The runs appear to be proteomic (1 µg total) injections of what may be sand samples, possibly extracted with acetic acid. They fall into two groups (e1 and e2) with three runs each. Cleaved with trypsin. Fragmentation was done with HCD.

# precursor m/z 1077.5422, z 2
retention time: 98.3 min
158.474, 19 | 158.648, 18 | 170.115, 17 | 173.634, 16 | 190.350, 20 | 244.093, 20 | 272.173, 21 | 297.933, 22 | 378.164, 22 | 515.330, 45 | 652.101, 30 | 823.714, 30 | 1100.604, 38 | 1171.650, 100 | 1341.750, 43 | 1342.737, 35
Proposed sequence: GTSTFDGFGIASAIAQDILNR
ID confidence: low
Runners-up: none close
Peak labels:
ion	m/z
y11	1171.650
y4	515.330
y13	1341.750
y10	1100.604
internal QD	244.093